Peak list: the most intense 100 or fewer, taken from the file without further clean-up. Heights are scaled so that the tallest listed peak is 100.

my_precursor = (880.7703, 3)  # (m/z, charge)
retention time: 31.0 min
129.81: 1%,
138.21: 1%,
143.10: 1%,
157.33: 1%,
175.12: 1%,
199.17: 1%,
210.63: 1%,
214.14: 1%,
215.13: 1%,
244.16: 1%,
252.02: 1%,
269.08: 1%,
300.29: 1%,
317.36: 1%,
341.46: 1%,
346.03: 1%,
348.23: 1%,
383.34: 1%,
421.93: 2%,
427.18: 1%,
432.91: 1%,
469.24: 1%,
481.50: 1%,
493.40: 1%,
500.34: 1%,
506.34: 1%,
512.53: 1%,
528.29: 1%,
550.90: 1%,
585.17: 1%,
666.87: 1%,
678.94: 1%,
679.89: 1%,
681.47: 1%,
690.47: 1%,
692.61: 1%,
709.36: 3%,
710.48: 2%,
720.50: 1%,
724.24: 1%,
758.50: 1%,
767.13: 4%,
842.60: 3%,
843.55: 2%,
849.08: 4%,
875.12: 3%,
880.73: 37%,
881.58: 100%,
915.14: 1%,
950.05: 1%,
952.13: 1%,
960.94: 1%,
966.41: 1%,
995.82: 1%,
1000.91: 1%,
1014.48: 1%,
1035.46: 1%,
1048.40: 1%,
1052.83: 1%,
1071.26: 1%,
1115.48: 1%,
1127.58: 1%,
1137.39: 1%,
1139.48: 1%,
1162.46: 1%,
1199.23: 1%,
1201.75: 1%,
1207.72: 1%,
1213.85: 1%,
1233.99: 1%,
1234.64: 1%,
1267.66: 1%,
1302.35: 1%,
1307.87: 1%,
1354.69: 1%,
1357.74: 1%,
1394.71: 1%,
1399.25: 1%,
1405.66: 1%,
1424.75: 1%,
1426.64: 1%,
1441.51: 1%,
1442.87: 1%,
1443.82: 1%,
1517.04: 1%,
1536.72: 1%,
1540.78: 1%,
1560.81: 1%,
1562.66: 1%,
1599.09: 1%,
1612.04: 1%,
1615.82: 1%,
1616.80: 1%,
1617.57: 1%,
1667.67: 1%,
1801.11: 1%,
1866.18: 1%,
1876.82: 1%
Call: SRSQTPLSTAAVSSQDTASHGAPLDR
Assignment confidence: confident, 98%
Lower-ranked matches: none in contention
Calculated monoisotopic mass: 2639.2899 Da; Precursor mass error: -0.3 ppm; Backbone bonds with an ion: 11 of 25; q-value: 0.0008; Species: Mus musculus; Order not fixed by the main ion series: S1-R2, S3-A11, T17-S19, H20-G21, P23-D25
Fragment ions: y1 = 175.12; b2 = 244.16; y7++ = 383.34; y14+++ = 481.50; y4 = 500.34; b11++ = 550.90; precursor-H2O+++ = 875.12; b21++ = 1035.46; b22++ = 1071.26; y11 = 1139.48; y24++ = 1199.23; b25++ = 1233.99; y12 = 1267.66; y13 = 1354.69; y14 = 1441.51; y15 = 1540.78; b16 = 1616.80

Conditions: Sample from Mus musculus. Sample details: strain: Swiss; material: brain synaptic membrane fraction; time: postnatal day 15; extract: immunoprecipitation, on-bead tryptic digest. Proteolysis was carried out with trypsin. Setup: Orbitrap Fusion Lumos, HCD. Fragment m/z values are accurate only to about 0.5.